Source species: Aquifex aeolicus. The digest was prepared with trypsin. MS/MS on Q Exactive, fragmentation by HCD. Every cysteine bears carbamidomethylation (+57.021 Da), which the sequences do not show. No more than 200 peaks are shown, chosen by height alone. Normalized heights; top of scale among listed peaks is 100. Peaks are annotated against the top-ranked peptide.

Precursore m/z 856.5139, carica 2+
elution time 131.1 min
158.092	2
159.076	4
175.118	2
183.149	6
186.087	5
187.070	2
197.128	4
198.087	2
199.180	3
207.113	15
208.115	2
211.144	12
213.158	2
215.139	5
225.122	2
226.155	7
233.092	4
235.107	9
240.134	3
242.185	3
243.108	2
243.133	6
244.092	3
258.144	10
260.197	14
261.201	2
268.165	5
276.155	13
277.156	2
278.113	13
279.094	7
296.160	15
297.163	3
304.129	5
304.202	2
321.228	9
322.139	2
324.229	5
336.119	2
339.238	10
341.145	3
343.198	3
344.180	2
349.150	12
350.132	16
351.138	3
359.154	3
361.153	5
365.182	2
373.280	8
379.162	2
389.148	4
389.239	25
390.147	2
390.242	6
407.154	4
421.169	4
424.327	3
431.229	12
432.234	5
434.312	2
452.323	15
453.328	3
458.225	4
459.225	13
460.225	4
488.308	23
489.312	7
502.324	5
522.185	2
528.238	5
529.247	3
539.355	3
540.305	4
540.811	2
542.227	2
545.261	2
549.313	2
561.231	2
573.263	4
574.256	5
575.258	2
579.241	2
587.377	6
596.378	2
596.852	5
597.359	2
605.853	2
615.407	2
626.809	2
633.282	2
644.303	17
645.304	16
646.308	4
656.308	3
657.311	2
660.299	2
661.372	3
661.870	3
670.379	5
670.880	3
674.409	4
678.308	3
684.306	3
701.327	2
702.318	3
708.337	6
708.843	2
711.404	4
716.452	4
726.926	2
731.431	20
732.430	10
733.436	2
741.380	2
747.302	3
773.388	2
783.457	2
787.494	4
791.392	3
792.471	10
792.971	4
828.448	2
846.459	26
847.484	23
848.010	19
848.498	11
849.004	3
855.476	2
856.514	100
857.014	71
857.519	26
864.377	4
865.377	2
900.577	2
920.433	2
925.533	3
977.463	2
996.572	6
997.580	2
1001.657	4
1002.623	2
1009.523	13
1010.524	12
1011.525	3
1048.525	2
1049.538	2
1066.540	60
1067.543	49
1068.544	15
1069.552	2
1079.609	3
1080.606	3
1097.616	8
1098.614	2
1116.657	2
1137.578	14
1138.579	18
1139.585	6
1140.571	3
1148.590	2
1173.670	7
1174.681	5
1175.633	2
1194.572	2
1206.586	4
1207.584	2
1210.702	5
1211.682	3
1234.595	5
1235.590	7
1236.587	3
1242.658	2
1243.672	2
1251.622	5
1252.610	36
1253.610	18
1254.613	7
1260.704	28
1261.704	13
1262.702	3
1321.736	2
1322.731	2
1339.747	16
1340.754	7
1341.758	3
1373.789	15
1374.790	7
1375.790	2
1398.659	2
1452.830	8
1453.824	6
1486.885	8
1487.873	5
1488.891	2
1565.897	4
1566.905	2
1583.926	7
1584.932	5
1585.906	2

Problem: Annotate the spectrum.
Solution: parent++ at 856.514; parent++ M+1 at 857.014; y12+ at 1260.704; parent++ M+2 at 857.519; b13+ at 1339.747; b4+ at 452.323; y13+ at 1373.789; y2+ at 260.197; y12+ M+1 at 1261.704; internal ISG at 258.144; y15++ at 792.471; b3+ at 339.238; b3-H2O+ at 321.228; y3+ at 373.280; y14+ at 1486.885; b14+ at 1452.830; b11+ at 1097.616; b13+ M+1 at 1340.754; y15+ at 1583.926; b2+ at 226.155; y11+ at 1173.670; y13+ M+1 at 1374.790; b10+ at 996.572; b14+ M+1 at 1453.824; b13++ at 670.379; internal PLI at 324.229; y15+ M+1 at 1584.932; y11+ M+1 at 1174.681; y4+ at 502.324; b12-H2O++ at 596.852; b12+ at 1210.702; y15++ M+1 at 792.971; y7+ at 787.494; b7+ at 711.404; b11-H2O++ at 540.305; y6+ at 716.452; b4+ M+1 at 453.328; a4+ at 424.327; b5+ at 539.355; b11-H2O+ at 1079.609; y12+ M+2 at 1262.702; b11-H2O+ M+1 at 1080.606; b13++ M+1 at 670.880; internal ISG-H2O at 240.134; b9+ at 925.533; b13-NH3++ at 661.870; y2-H2O+ at 242.185; b13-H2O++ at 661.372; b13+ M+2 at 1341.758; b11++ at 549.313; b11+ M+1 at 1098.614; y8+ at 900.577; b13-NH3+ at 1322.731; y5+ at 615.407; y10+ at 1116.657; b12-H2O++ M+1 at 597.359; b13-H2O+ at 1321.736; y13+ M+2 at 1375.790; b4-H2O+ at 434.312; b10+ M+1 at 997.580; b12++ at 605.853; internal TLE at 344.180; b11-H2O++ M+1 at 540.811; b15++ at 783.457; b14++ at 726.926; b6+ at 596.378; y2+ M+1 at 261.201

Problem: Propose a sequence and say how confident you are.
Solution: KPLISGDTLATLEILK
Confidence in the match: almost certain
Alternative assignments: none

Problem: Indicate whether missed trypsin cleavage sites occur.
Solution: No missed cleavages.

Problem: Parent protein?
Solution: 3-phosphoshikimate 1-carboxyvinyltransferase (aroA, O67494), residues 41 to 56.

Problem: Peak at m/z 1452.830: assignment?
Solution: m/z 1452.830 is labelled b14+, which refers to the first 14 residues (KPLISGDTLATLEI), charge 1+.